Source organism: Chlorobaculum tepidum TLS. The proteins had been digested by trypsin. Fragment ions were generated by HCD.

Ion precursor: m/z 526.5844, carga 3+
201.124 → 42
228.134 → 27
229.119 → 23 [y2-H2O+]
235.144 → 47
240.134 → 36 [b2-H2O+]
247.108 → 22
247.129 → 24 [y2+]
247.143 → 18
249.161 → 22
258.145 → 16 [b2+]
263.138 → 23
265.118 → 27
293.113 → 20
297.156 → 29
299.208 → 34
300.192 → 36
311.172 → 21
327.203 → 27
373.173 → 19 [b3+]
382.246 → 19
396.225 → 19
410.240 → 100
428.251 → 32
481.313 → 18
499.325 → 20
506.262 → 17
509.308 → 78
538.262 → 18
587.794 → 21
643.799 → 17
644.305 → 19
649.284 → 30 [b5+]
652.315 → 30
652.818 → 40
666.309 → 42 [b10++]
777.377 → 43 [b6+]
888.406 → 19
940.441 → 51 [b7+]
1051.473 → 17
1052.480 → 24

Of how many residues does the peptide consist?
Residues: 12.

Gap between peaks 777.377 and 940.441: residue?
The peaks are 163.064 apart, matching tyrosine (Y) with residue mass 163.063.

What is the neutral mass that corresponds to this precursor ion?
In daltons, 1576.731, from (m/z − 1.00728) × 3.

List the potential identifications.
KEDFEKYVEYLD
Confidence in the match: 0.99
Also possible: none found

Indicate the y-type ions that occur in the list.
y2.

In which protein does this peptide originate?
4Fe-4S ferredoxin-type domain-containing protein (CT0167, Q8KG03), residues 76 to 87.